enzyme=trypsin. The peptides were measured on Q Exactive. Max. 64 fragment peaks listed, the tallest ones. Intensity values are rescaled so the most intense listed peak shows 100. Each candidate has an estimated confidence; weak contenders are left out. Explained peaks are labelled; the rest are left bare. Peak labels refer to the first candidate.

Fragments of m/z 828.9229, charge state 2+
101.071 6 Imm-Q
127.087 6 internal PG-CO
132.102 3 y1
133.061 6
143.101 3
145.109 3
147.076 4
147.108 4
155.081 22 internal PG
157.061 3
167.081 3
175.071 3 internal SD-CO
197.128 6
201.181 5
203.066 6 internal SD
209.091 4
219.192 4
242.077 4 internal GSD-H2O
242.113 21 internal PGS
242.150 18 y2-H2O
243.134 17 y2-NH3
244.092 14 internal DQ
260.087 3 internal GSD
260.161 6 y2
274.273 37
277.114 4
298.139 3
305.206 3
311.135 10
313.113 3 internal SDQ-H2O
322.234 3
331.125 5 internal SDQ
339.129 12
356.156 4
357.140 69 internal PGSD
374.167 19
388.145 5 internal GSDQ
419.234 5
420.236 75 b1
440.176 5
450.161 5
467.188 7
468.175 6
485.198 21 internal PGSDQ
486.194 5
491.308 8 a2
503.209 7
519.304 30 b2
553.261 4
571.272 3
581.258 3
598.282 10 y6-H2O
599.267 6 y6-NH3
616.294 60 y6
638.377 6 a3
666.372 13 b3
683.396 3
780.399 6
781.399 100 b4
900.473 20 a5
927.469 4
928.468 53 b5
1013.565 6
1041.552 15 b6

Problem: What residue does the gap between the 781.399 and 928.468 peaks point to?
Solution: The match is phenylalanine (F): gap 147.069, residue mass 147.068.

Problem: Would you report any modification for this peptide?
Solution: Yes, the peptide bears an iTRAQ 8-plex tag on the N-terminus.

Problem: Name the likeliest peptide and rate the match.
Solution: [iTRAQ8plex]-DVFDFIPGSDQL
Probability correct: 99%

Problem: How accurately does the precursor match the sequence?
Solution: The calculated value is m/z 828.9248, and the resulting error is -2.2 ppm.

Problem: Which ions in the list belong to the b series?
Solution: b1, b2, b3, b4, b5 and b6.